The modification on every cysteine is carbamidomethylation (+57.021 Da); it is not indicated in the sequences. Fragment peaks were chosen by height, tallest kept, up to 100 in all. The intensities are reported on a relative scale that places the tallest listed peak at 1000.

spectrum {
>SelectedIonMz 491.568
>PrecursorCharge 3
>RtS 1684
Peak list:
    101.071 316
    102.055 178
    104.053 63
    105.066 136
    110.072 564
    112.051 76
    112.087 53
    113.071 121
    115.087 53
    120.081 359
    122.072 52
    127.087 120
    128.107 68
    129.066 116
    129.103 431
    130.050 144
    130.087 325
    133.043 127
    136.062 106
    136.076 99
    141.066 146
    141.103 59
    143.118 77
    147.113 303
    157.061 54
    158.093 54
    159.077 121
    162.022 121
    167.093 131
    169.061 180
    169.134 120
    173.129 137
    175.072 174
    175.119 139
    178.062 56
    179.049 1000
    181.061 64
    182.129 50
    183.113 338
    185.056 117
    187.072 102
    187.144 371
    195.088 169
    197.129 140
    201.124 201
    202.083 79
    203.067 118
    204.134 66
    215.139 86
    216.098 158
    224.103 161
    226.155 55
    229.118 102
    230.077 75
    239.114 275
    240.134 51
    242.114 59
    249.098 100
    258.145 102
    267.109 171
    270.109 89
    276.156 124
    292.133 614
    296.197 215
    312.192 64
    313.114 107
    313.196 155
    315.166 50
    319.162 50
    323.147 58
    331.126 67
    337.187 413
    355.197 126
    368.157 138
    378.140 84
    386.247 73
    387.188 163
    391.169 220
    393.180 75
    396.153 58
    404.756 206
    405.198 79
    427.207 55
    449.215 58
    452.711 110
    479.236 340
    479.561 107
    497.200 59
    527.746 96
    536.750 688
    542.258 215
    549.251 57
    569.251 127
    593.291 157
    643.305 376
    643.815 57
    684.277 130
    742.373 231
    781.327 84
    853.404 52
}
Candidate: EGTLDSQVTHEEK (99%)
Modified residues: none; Theoretical neutral mass: 1471.6791 Da; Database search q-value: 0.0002; Stretches of unproven order: E1-G2, S6-Q7
What each peak is:
101.071 → Q immonium
102.055 → a1
110.072 → H immonium
129.103 → y1-H2O
130.087 → y1-NH3
147.113 → y1
159.077 → a2
169.061 → b2-H2O
187.072 → b2
258.145 → y2-H2O
270.109 → b3-H2O
276.156 → y2
313.114 → internal-DSQ-H2O
315.166 → internal-SQV
331.126 → internal-DSQ
368.157 → internal-THE
378.140 → internal-HEE-H2O
387.188 → y3-H2O
396.153 → internal-HEE
405.198 → y3
427.207 → y7-NH3++
479.236 → y8++
497.200 → internal-THEE
527.746 → y9-H2O++
536.750 → y9++
542.258 → y4
593.291 → y10++
643.305 → y5
643.815 → y11++
742.373 → y6
853.404 → y7-NH3

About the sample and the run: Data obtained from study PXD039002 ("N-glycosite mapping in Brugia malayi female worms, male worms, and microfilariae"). Biological source: Brugia malayi. The proteins had been digested by trypsin. Setup: Q Exactive, HCD.